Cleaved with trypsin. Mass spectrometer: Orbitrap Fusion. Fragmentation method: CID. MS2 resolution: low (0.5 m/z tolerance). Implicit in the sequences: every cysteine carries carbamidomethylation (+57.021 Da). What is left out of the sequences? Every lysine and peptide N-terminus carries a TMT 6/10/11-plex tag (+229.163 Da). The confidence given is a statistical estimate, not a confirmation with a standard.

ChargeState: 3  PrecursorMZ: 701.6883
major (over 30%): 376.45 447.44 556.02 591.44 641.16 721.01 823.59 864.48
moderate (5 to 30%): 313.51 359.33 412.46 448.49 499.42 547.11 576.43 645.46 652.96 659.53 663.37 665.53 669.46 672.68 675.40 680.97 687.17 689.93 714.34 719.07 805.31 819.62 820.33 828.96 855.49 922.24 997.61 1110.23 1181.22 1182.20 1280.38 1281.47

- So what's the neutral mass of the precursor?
  Computed: 2102.043 Da. Method: (m/z − 1.00728) × 3.

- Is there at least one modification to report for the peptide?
  Yes, list oxidation on M2.

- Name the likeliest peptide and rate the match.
  AM[Oxidation]TEDGFLAVCSEAK, probability 0.99

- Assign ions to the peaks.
  591.44 (b9++) | 641.16 (b10++) | 864.48 (b14++) | 447.44 (y2+) | 376.45 (y1+) | 823.59 (y5+) | 556.02 (b8++) | 721.01 (b11++) | 663.37 (y4+) | 819.62 (y13-H2O++) | 997.61 (b7+) | 576.43 (y3+) | 448.49 (y2+ iso1) | 499.42 (b7++) | 359.33 (y1-NH3+) | 645.46 (y4-H2O+) | 412.46 (y5++) | 855.49 (b14-H2O++) | 547.11 (b8-H2O++)

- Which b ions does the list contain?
  b7, b8, b9, b10, b11 and b14.

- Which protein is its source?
  Asparagine synthetase [glutamine-hydrolyzing] (ASNS, P08243), residues 148 to 162.